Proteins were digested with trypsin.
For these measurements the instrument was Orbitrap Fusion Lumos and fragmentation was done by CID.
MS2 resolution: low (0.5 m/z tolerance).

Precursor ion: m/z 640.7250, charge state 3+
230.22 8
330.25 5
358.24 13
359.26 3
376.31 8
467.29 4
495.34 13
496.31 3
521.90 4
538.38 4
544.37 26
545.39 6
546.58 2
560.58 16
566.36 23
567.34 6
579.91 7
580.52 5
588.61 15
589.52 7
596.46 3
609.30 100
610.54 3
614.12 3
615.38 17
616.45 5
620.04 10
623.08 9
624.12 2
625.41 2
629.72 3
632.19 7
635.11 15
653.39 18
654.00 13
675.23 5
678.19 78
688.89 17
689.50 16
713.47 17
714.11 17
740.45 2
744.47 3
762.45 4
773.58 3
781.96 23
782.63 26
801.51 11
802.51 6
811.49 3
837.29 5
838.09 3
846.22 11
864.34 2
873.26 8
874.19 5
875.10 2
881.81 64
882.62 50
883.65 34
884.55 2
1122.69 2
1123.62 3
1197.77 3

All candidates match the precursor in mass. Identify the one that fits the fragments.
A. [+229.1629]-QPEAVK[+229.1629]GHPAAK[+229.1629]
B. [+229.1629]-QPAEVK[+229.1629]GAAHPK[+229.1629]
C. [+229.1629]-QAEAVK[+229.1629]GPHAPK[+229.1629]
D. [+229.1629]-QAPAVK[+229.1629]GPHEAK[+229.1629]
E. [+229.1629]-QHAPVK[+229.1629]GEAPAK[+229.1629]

[+229.1629]-QHAPVK[+229.1629]GEAPAK[+229.1629], choice E.

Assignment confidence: firm
Peak labels: y1 376.31, y3 544.37, y4 615.38, y6 801.51, y9++ 678.19, y10++ 713.47, y11++ 781.96, b1 358.24, b2 495.34, b3 566.36, b5 762.45, b6++ 560.58, b8++ 653.39, b9++ 688.89, a1 330.25, a2 467.29, a3 538.38, parent-H2O+++ 635.11, b2 iso1 496.31, y3 iso1 545.39, b3 iso1 567.34, y4 iso1 616.45, y6 iso1 802.51